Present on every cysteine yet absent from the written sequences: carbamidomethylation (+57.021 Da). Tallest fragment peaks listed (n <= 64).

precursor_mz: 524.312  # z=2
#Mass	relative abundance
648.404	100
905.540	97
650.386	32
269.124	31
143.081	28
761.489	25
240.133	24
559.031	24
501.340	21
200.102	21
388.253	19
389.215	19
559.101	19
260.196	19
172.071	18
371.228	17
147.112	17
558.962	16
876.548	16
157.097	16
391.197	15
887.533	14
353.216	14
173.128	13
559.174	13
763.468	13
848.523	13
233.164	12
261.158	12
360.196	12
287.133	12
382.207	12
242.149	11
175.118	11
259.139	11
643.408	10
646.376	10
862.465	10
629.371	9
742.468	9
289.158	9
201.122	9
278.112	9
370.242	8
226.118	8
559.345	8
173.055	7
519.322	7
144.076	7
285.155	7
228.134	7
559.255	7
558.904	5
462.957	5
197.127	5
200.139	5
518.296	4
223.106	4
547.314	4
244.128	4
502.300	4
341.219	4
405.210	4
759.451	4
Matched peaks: 147.112: y1 +K | 260.196: y2 +L | 388.253: y3 +Q | 501.340: y4 +L | 648.404: y5 +F | 761.489: y6 +I | 848.523: y7 +S | 905.540: y8 +G | 143.081: b1 +[+43.0058]-V | 200.102: b2 +G | 287.133: b3 +S | 370.242: y3-H2O | 371.228: y3-NH3 | 887.533: y8-H2O | 269.124: b3-H2O | 382.207: b4-H2O | 259.139: a3 | 173.128: int SI-CO | 201.122: int SI | 233.164: int IF-CO | 242.149: int LQ | 261.158: int IF | 389.215: int FLQ | 405.210: int GSIF | 502.300: int IFLQ
Interpretation: [+43.0058]-VGSIFLQLK (99%)
PTMs: carbamylation on the N-terminus; Calculated monoisotopic mass: 1046.6124 Da; Share of listed intensity explained: 57%; Backbone bonds with an ion: 8 of 8; Protein's organism: Homo sapiens; Observed mass: 1046.609 Da

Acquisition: The origin of the sample is Homo sapiens. Conditions of this sample: strain: NB4; material: cells; medium: RPMI-1640; method: label-free nanoLC-MS/MS, Q Exactive, Top10 HCD. Digest: trypsin. These are HCD spectra.